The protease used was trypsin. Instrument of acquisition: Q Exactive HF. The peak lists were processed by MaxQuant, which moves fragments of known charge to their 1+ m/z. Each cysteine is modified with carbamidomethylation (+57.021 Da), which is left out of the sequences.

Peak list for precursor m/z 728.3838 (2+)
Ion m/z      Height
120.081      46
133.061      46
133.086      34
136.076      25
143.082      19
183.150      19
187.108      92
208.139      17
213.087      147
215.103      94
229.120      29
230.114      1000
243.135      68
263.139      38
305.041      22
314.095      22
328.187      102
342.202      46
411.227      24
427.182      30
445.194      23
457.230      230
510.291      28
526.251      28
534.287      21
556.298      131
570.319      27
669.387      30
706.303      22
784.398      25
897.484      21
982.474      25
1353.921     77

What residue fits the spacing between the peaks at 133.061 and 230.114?
The gap amounts to 97.053; the matching residue is proline (P) at residue mass 97.053.

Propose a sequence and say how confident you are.
DVLEVLDESLIPN, 99%

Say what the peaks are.
133.061 = y1; 187.108 = a2; 213.087 = y2-17; 215.103 = b2; 229.120 = EV internal; 230.114 = y2; 243.135 = LE internal; 328.187 = b3; 342.202 = VLE internal; 445.194 = LDES internal; 457.230 = b4; 556.298 = b5; 669.387 = b6; 982.474 = b9-18

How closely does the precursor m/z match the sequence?
The computed m/z is 728.3825; the error is therefore +1.8 ppm.

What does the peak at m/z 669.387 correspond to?
The signal at m/z 669.387 corresponds to b6, namely the first 6 residues (DVLEVL), charge 1+.